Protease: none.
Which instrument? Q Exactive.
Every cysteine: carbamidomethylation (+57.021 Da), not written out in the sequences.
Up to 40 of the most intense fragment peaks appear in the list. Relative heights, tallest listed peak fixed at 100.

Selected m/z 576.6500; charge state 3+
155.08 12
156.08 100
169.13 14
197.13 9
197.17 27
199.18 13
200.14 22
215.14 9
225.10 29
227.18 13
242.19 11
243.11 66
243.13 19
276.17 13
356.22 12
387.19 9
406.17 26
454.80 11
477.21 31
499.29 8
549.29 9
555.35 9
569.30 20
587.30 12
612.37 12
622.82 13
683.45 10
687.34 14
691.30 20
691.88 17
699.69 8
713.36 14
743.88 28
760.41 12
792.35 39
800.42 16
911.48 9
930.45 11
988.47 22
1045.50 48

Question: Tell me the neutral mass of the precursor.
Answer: Evaluating 3 × (m/z − 1.00728) gives 1726.928 Da.

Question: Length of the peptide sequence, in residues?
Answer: 16 residues in total.

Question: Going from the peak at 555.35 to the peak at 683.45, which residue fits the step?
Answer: Spacing 128.10 -> lysine (K), residue mass 128.09.

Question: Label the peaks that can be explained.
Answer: 156.08 -> y1 | 243.11 -> y2 | 406.17 -> y3 | 477.21 -> y4 | 691.30 -> y6 | 792.35 -> y7 | 988.47 -> y9 | 1045.50 -> y10 | 587.30 -> y11++ | 622.82 -> y12++ | 687.34 -> y13++ | 743.88 -> y14++ | 800.42 -> y15++ | 242.19 -> b2 | 555.35 -> b5 | 683.45 -> b6 | 225.10 -> y2-H2O | 169.13 -> b3-H2O++ | 155.08 -> GP internal | 197.13 -> PV internal | 199.18 -> LL-CO internal | 200.14 -> AK internal | 215.14 -> LE-CO internal | 227.18 -> LL internal | 243.13 -> LE internal | 356.22 -> LLE internal | 387.19 -> TDVA internal

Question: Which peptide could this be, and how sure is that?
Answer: KLLEAKGPVTDVAYSH
ID confidence: very high

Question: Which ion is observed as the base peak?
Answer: Peak at m/z 156.08, assigned y1: the last residue (H), charge 1+.